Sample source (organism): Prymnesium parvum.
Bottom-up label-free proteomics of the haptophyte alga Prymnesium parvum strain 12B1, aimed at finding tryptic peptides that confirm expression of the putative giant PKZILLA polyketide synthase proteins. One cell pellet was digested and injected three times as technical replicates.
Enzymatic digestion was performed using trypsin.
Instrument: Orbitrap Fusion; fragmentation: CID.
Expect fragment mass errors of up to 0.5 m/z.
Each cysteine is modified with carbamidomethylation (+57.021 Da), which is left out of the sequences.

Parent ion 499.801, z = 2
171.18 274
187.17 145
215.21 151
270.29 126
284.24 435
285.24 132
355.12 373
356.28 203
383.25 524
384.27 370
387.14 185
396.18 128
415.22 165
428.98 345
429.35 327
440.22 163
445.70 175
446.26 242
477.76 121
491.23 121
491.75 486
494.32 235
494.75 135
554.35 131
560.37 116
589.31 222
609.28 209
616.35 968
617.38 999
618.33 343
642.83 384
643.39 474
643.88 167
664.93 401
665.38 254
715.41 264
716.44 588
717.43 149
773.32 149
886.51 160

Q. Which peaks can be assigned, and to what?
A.
171.18,b2
187.17,y2-NH3
284.24,b3
383.25,b4
415.22,y9++
440.22,b5
446.26,y5
616.35,y7
715.41,y8

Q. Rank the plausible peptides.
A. IGLVGLNGAGK
P(correct): 0.99

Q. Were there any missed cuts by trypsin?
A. No missed cleavages.

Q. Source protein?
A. ABC transporter domain-containing protein (AB1Y20_018823, A0AB34JPB3), residues 118 to 128.

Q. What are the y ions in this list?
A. y5, y7, y8 and y9.

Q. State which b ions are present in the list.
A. b2, b3, b4 and b5.